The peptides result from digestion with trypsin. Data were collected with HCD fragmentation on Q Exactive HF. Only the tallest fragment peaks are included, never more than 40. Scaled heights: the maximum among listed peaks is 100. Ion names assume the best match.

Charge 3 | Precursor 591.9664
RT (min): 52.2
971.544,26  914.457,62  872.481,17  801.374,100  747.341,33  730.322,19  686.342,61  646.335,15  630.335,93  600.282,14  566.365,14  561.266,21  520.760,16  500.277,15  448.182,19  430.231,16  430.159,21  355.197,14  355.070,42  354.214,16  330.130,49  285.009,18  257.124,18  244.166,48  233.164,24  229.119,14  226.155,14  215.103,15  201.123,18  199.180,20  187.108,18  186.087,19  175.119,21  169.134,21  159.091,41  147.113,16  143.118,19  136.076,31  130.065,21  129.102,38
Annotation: 147.11 y1, 244.17 y2, 500.28 y4, 686.34 y6, 801.37 y7, 914.46 y8, 561.27 b5, 747.34 b6, 129.10 y1-H2O, 226.16 y2-H2O, 354.21 y3-H2O, 355.20 y3-NH3, 730.32 b6-NH3, 233.16 a2, 186.09 NA internal, 201.12 ID-CO internal, 229.12 ID internal, 257.12 QQ internal, 430.16 DGEQ internal, 448.18 FNAD internal, 159.09 immonium W
Matches:
1. IFNADWIIDGEQQPK, probability 99%
Mods: none; Elemental formula: C81H120N20O25; Theoretical neutral mass: 1772.8733 Da; Precursor mass error: +2.3 ppm; Bond coverage: 8 of 14; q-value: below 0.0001; Neutral mass: 1772.877 Da; Stretches of unproven order: I1-D5, G10-E11